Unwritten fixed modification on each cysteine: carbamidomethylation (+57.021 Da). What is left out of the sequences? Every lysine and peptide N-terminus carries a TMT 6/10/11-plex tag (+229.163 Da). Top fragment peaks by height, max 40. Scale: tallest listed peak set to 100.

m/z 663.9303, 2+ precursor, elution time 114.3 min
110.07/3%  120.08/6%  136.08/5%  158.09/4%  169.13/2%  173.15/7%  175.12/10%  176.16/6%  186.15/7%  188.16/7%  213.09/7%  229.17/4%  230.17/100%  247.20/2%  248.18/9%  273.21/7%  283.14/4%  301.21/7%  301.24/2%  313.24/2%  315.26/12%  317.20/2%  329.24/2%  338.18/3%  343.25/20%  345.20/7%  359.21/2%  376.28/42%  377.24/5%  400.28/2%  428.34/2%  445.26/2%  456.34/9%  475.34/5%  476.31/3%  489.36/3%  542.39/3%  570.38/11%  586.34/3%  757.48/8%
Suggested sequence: LLNPGQVK
Certainty: 0.98
PTMs: only the fixed ones; Precursor error: +1.8 ppm; Share of listed intensity explained: 62%; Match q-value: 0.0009; Neutral mass: 1325.846 Da
Fragment annotation:
230.17  tag ion
283.14  internal PGQ
315.26  a(1)
343.25  b(1)
376.28  y(1)
428.34  a(2)
456.34  b(2)
475.34  y(2)
542.39  a(3)
570.38  b(3)
757.48  y(5)

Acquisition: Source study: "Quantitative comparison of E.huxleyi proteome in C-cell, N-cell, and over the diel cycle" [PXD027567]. Species of origin: Emiliania huxleyi. Digest: trypsin. Precursors were fragmented using HCD; instrument: Q Exactive HF.